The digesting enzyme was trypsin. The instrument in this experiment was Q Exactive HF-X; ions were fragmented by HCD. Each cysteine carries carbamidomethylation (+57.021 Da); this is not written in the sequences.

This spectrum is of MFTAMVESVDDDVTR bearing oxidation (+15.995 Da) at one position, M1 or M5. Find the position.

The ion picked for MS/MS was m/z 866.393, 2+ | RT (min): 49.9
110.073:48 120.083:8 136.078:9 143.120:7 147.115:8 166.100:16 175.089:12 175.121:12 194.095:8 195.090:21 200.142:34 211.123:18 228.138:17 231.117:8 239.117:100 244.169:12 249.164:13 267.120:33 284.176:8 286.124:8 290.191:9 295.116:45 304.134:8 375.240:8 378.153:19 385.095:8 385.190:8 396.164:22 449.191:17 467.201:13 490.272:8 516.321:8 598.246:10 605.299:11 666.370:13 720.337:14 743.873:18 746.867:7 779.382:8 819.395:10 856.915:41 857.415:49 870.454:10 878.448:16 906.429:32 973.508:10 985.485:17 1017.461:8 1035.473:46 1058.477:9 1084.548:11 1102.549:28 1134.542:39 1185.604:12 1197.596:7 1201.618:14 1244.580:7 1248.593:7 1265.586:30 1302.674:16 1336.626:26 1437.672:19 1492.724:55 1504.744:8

Looking at b2 at 295.116, y11 at 1265.586 and y12 at 1336.626, the match is with M1, not with M5. Site assignment: M1 (M(ox)FTAMVESVDDDVTR).

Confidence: firm, 99%
Annotated peaks:
* 120.083 = imm F
* 175.121 = y1
* 231.117 = b2-CH4SO
* 267.120 = a2
* 286.124 = internal TAM-H2O
* 295.116 = b2
* 304.134 = internal TAM
* 375.240 = y3
* 378.153 = b3-H2O
* 396.164 = b3
* 449.191 = b4-H2O
* 467.201 = b4
* 490.272 = y4
* 598.246 = b5
* 605.299 = y5
* 819.395 = y7
* 906.429 = y8
* 1017.461 = y9-H2O
* 1035.473 = y9
* 1134.542 = y10
* 1265.586 = y11
* 1336.626 = y12
* 1437.672 = y13